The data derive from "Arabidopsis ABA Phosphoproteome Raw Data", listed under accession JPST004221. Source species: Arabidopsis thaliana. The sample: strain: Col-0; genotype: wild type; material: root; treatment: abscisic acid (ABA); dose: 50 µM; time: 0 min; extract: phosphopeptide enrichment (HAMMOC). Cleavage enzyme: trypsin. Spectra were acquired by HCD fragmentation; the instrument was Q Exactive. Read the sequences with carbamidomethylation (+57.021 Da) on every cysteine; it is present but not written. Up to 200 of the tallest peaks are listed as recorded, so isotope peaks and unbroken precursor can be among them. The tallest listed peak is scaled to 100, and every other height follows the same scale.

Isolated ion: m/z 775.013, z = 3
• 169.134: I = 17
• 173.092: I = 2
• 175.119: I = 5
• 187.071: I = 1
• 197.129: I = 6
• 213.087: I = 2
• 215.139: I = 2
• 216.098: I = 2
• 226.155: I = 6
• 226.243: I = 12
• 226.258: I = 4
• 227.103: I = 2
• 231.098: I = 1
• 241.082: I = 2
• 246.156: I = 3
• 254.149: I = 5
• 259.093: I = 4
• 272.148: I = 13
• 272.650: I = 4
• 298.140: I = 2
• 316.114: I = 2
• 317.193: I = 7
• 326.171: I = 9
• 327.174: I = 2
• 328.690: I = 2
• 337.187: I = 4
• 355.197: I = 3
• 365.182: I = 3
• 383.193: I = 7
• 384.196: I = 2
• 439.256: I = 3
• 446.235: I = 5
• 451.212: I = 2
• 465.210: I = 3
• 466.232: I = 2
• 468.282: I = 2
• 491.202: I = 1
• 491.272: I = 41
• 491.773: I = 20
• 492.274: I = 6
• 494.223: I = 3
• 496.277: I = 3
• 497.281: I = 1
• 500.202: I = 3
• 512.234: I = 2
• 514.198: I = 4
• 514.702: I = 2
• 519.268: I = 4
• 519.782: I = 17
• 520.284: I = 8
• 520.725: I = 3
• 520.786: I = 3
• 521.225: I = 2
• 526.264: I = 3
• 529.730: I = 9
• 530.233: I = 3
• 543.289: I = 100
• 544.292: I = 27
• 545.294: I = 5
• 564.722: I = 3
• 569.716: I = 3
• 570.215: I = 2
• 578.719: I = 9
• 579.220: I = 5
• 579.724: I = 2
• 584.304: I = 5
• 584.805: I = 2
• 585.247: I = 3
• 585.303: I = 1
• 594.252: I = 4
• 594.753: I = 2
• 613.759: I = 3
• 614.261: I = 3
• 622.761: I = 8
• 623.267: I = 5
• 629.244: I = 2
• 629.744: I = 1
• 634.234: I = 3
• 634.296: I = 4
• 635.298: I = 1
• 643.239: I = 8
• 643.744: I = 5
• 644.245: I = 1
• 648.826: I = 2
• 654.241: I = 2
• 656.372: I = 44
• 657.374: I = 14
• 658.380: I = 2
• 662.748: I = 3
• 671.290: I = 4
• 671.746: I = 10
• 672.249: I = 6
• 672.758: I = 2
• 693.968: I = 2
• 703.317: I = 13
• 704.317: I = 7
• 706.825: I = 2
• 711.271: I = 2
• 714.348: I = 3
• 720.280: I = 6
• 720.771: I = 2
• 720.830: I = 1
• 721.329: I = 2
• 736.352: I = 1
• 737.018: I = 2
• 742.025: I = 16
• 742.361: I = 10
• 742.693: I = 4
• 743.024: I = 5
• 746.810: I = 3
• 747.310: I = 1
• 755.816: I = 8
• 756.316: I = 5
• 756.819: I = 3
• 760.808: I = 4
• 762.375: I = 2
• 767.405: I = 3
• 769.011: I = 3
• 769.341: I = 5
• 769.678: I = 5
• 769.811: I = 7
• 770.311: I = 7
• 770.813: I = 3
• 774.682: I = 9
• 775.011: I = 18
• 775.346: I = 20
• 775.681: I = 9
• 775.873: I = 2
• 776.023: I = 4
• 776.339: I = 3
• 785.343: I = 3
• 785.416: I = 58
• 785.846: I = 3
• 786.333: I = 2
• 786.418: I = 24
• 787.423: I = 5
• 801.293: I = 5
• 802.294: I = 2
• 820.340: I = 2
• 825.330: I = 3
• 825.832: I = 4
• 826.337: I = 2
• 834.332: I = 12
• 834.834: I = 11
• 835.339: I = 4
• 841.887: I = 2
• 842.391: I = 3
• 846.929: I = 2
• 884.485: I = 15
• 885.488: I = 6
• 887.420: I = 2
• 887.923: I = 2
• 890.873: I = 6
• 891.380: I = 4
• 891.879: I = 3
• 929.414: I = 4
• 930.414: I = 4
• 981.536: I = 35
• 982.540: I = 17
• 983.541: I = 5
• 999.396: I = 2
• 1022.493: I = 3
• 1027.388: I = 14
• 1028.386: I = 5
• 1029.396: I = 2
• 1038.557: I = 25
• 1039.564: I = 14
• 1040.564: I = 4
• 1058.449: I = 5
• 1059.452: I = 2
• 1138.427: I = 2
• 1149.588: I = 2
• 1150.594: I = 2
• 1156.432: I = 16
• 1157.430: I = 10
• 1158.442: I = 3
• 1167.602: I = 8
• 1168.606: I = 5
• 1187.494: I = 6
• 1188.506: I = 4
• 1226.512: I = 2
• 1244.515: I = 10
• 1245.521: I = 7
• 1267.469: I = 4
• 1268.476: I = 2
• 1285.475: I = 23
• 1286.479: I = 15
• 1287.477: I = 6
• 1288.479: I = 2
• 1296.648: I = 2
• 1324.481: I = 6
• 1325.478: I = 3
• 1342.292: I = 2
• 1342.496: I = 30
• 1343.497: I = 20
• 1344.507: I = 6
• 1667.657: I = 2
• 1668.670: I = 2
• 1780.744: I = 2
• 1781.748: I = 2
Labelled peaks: y_1 +R 175.119, y_2 +A 246.156, y_3 +A 317.193, y_4 +E 446.235, y_5 +P 543.289, y_5 2+ 272.148, y_6 +L 656.372, y_6 2+ 328.690, y_7 +E 785.416, y_8 +V 884.485, y_9 +P 981.536, y_9 2+ 491.272, y_10 +G 1038.557, y_10 2+ 519.782, y_11 +E 1167.602, y_11 2+ 584.304, y_12 +E 1296.648, y_12 2+ 648.826, b_3 +AGS 216.098, b_5 +FR 519.268, b_6 +D 634.296, b_7 +S(ph) 801.293, b_9 +PE 1027.388, b_9 2+ 514.198, b_10 +E 1156.432, b_10 2+ 578.719, b_11 +E 1285.475, b_11 2+ 643.239, b_12 +G 1342.496, b_12 2+ 671.746, b_13 2+ +P 720.280, b_14 2+ +V 769.811, b_15 +E 1667.657, b_15 2+ 834.332, b_16 +L 1780.744, b_16 2+ 890.873, y_5-NH3 526.264, y_7-H2O 767.405, y_11-H2O 1149.588, b_7-H3PO4 703.317, b_9-H3PO4 929.414, b_9-H3PO4 2+ 465.210, b_10-H3PO4 1058.449, b_10-H2O 1138.427, b_10-H3PO4 2+ 529.730, b_10-H2O 2+ 569.716, b_11-H3PO4 1187.494, b_11-H2O 1267.469, b_11-H3PO4 2+ 594.252, b_11-H2O 2+ 634.234, b_12-H3PO4 1244.515, b_12-H2O 1324.481, b_12-H3PO4 2+ 622.761, b_12-H2O 2+ 662.748, b_13-H3PO4 2+ 671.290, b_13-H2O 2+ 711.271, b_14-H3PO4 2+ 720.830, b_14-H2O 2+ 760.808, b_15-H3PO4 2+ 785.343, b_15-H2O 2+ 825.330, b_16-H3PO4 2+ 841.887, a_9 999.396, precursor-H2O 3+ 769.011, precursor-NH3 3+ 769.341, precursor 3+ 775.011, int. PV-CO 169.134, int. EG 187.071, int. PV 197.129, int. PE 227.103, int. EE-CO 231.098, int. EE-H2O 241.082, int. GPV 254.149, int. EE 259.093, int. PEA 298.140, int. EEG 316.114, int. PVE 326.171, int. EGPV 383.193, int. PVEL 439.256, y_5 2+ isotope 272.650, int. PVE isotope 327.174, int. EGPV isotope 384.196, y_9 2+ isotope 491.773, y_9 2+ 2nd isotope 492.274, b_9 2+ isotope 514.702, y_10 2+ isotope 520.284, y_10 2+ 2nd isotope 520.786, b_10-H3PO4 2+ isotope 530.233, y_5 isotope 544.292, y_5 2nd isotope 545.294, b_10-H2O 2+ isotope 570.215, b_10 2+ isotope 579.220, b_10 2+ 2nd isotope 579.724, y_11 2+ isotope 584.805, y_11 2+ 2nd isotope 585.303, b_11-H3PO4 2+ isotope 594.753, b_12-H3PO4 2+ isotope 623.267, b_6 isotope 635.298, b_11 2+ isotope 643.744, b_11 2+ 2nd isotope 644.245, y_6 isotope 657.374, y_6 2nd isotope 658.380, b_12 2+ isotope 672.249, b_7-H3PO4 isotope 704.317, b_14-H3PO4 2+ isotope 721.329, precursor-NH3 3+ isotope 769.678, b_14 2+ isotope 770.311, b_14 2+ 2nd isotope 770.813, precursor 3+ isotope 775.346, precursor 3+ 2nd isotope 775.681, b_15-H3PO4 2+ isotope 785.846, y_7 isotope 786.418, y_7 2nd isotope 787.423, b_7 isotope 802.294, b_15-H2O 2+ isotope 825.832, b_15-H2O 2+ 2nd isotope 826.337, b_15 2+ isotope 834.834, b_15 2+ 2nd isotope 835.339, b_16-H3PO4 2+ isotope 842.391, y_8 isotope 885.488, b_16 2+ isotope 891.380, b_16 2+ 2nd isotope 891.879, b_9-H3PO4 isotope 930.414, y_9 isotope 982.540, y_9 2nd isotope 983.541, b_9 isotope 1028.386, b_9 2nd isotope 1029.396, y_10 isotope 1039.564, y_10 2nd isotope 1040.564, b_10-H3PO4 isotope 1059.452, y_11-H2O isotope 1150.594, b_10 isotope 1157.430, b_10 2nd isotope 1158.442, y_11 isotope 1168.606, b_11-H3PO4 isotope 1188.506, b_12-H3PO4 isotope 1245.521, b_11-H2O isotope 1268.476, b_11 isotope 1286.479, b_11 2nd isotope 1287.477, b_11 3rd isotope 1288.479, b_12-H2O isotope 1325.478, b_12 isotope 1343.497, b_12 2nd isotope 1344.507, b_15 isotope 1668.670, b_16 isotope 1781.748
Sequence: AGSFRDS(ph)PEEEGPVELPEAAR
Confidence in the match: firm
Competing matches: none found
Explained intensity: 86%; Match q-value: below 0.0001; Order not fixed by the main ion series: A1-S3, F4-R5, P8-E9